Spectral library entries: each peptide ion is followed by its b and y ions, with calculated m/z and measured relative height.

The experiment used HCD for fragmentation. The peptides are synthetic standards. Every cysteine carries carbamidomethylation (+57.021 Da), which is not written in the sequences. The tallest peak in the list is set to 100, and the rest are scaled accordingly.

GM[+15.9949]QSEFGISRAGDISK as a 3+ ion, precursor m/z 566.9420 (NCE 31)
[
147.113 28 y1
205.064 44 b2
234.145 40 y2
333.123 10 b3
347.229 30 y3
417.227 10 y8^2+
420.155 3 b4
462.256 2 y4
473.769 6 y9^2+
502.280 36 y10^2+
519.277 3 y5
575.814 58 y11^2+
590.314 4 y6
640.336 36 y12^2+
683.852 100 y13^2+
746.416 2 y7
747.881 82 y14^2+
821.399 1 y15^2+
833.448 15 y8
946.532 4 y9
1003.553 15 y10
1150.621 11 y11
1279.664 3 y12
1366.696 2 y13
]

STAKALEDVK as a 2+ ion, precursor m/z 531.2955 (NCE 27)
[
147.113 24 y1
189.087 8 b2
246.181 100 y2
361.208 6 y3
388.219 4 b4
401.737 6 y7^2+
408.709 2 b8^2+
437.256 21 y8^2+
459.256 9 b5
487.779 8 y9^2+
490.251 4 y4
572.340 6 b6
603.335 9 y5
674.372 26 y6
701.383 5 b7
802.467 10 y7
816.410 56 b8
873.504 11 y8
915.478 8 b9
]

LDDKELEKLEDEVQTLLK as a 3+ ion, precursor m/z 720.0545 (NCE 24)
[
607.319 100 b10^2+
664.833 100 b11^2+
843.962 100 y14^2+
945.525 100 y8
]

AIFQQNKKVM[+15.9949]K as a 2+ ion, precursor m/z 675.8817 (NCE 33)
[
147.113 21 y1
185.128 85 b2
294.148 65 y2
332.197 26 b3
393.217 37 y3
460.255 11 b4
479.777 9 b8^2+
510.287 9 y8^2+
521.312 38 y4
529.311 7 b9^2+
583.821 100 y9^2+
588.314 10 b5
602.829 11 b10^2+
640.363 14 y10^2+
649.407 21 y5
702.357 9 b6
763.449 44 y6
891.508 40 y7
958.547 23 b8
1019.567 21 y8
1057.615 32 b9
1166.635 38 y9
]

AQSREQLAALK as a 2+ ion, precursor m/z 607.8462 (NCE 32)
[
147.113 51 y1
200.103 7 b2
260.197 39 y2
331.234 20 y3
350.672 5 b6^2+
402.271 11 y4
407.214 22 b7^2+
442.733 33 b8^2+
443.236 14 b4
478.251 14 b9^2+
508.298 2 y9^2+
515.355 3 y5
534.793 2 b10^2+
572.279 3 b5
643.414 1 y6
700.337 14 b6
772.456 1 y7
813.421 15 b7
884.458 35 b8
955.496 100 b9
1015.589 5 y9
1068.580 46 b10
]

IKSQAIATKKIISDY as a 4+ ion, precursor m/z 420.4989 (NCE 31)
[
182.081 100 y1
242.186 12 b2
264.661 5 b5^2+
297.108 20 y2
329.218 3 b3
384.140 4 y3
407.245 2 b8^2+
450.926 2 y12^3+
457.277 5 b4
484.277 4 y8^2+
499.971 6 b14^3+
519.795 14 y9^2+
522.635 9 y14^3+
528.314 24 b5
535.340 10 b10^2+
576.337 7 y10^2+
591.882 7 b11^2+
611.856 4 y11^2+
641.398 3 b6
675.885 2 y12^2+
712.435 1 b7
719.401 4 y13^2+
738.403 3 y6
866.498 2 y7
941.578 2 b9
967.546 2 y8
1038.583 1 y9
]

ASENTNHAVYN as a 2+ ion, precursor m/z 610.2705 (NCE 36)
[
133.061 100 y1
159.076 21 b2
288.119 2 b3
296.124 57 y2
377.659 5 b7^2+
402.162 2 b4
503.210 4 b5
603.289 6 y5
617.253 3 b6
717.331 2 y6
754.311 45 b7
818.379 3 y7
825.349 70 b8
924.417 36 b9
932.422 6 y8
1061.465 1 y9
1087.480 4 b10
]

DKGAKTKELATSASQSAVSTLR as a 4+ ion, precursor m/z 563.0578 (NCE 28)
[
175.119 8 y1
238.645 1 y4^2+
244.129 5 b2
288.179 7 y5^2+
301.151 1 b3
323.698 2 y6^2+
367.214 2 y7^2+
372.188 2 b4
389.251 17 y3
434.574 4 b13^3+
463.584 12 b14^3+
476.283 100 y4
486.280 4 b9^2+
506.270 6 b15^3+
521.798 5 b10^2+
535.281 13 b16^3+
550.300 4 y16^3+
553.794 2 y11^2+
572.322 8 b11^2+
575.351 95 y5
615.838 15 b12^2+
646.388 35 y6
651.357 35 b13^2+
694.873 26 b14^2+
733.420 50 y7
758.902 23 b15^2+
802.418 17 b16^2+
837.936 24 b17^2+
861.479 4 y8
948.511 2 y9
1042.589 1 b10
]

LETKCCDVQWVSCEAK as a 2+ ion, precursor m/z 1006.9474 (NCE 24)
[
594.255 3 y5
693.324 1 y6
879.403 2 y7
885.884 5 y14^2+
1007.461 100 y8
1106.530 1 y9
1419.640 1 b11
1541.618 2 y12
]

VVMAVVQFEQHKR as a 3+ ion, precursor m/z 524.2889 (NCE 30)
[
175.119 8 y1
199.144 27 b2
303.214 2 y2
330.185 2 b3
401.222 6 b4
422.725 2 y6^2+
440.273 4 y3
486.754 6 y7^2+
536.288 21 y8^2+
568.331 4 y4
585.823 20 y9^2+
621.341 35 y10^2+
686.861 100 y11^2+
697.374 6 y5
736.396 16 y12^2+
844.442 13 y6
972.501 13 y7
1071.569 9 y8
1170.638 2 y9
]

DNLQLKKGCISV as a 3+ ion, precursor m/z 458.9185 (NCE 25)
[
118.086 89 y1
205.118 59 y2
230.077 61 b2
343.161 28 b3
396.226 4 y7^2+
449.261 7 b8^2+
452.768 9 y8^2+
471.220 12 b4
516.797 15 y9^2+
529.277 6 b9^2+
573.339 100 y10^2+
584.304 10 b5
585.819 28 b10^2+
629.335 49 b11^2+
630.361 22 y11^2+
663.349 3 y6
]

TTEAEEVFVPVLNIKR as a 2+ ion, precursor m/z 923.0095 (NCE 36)
[
175.119 16 y1
203.103 12 b2
303.214 3 y2
332.145 9 b3
403.182 10 b4
416.298 2 y3
530.341 3 y4
532.225 3 b5
643.425 2 y5
661.268 8 b6
839.546 100 y7
938.615 29 y8
1085.683 63 y9
1184.751 19 y10
1313.794 12 y11
1442.837 7 y12
]

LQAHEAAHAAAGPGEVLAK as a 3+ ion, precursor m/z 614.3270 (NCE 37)
[
147.113 50 y1
218.150 41 y2
242.150 43 b2
313.187 8 b3
331.234 33 y3
357.213 20 y7^2+
429.714 100 b8^2+
430.302 13 y4
465.233 54 b9^2+
500.752 14 b10^2+
536.270 13 b11^2+
564.781 22 b12^2+
579.289 10 b5
641.818 25 b14^2+
650.326 28 b6
696.367 8 y15^2+
706.339 50 b15^2+
713.419 14 y7
721.363 63 b7
755.873 8 b16^2+
770.441 49 y8
800.416 11 y17^2+
841.478 43 y9
858.422 11 b8
912.515 31 y10
983.552 27 y11
1000.496 11 b10
1120.611 9 y12
1128.554 11 b12
]